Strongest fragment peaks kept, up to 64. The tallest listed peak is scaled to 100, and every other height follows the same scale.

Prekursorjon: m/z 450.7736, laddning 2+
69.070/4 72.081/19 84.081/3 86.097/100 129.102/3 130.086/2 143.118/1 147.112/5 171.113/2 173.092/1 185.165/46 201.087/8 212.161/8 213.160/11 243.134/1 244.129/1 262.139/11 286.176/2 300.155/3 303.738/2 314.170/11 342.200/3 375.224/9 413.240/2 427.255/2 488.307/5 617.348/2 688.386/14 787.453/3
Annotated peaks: 147.112 y(1); 262.139 y(2); 375.224 y(3); 488.307 y(4); 617.348 y(5); 688.386 y(6); 787.453 y(7); 213.160 b(2); 413.240 b(4); 129.102 y(1)-18; 130.086 y(1)-17; 244.129 y(2)-18; 185.165 a(2); 143.118 internal VA-28; 171.113 internal VA; 173.092 internal AE-28; 201.087 internal AE; 243.134 internal EI; 300.155 internal VAE; 314.170 internal AEI; 342.200 internal ILD; 427.255 internal AEIL; 72.081 Imm-V; 84.081 Imm-K-17; 86.097 Imm-L/I
ID: IVAEILDK (prob. 0.99)
Mods: none
Molecular formula: C41H73N9O13
Calculated mass: 899.5328 Da
Mass error: -0.2 ppm
Bond coverage: 7 of 7
Observed mass: 899.533 Da

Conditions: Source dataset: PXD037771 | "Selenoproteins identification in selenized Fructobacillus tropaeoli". The sample was taken from Fructobacillus tropaeoli. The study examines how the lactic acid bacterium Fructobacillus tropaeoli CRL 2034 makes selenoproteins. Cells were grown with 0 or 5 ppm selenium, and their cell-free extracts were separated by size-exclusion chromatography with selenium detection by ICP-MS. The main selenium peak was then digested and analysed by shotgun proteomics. Sample details: strain: CRL 2034; material: cell-free extract; medium: MRSf; time: 24 h growth; extract: size-exclusion chromatography selenium peak fraction, trypsin digest. The digesting enzyme was trypsin. For these measurements the instrument was Q Exactive HF and fragmentation was done by HCD.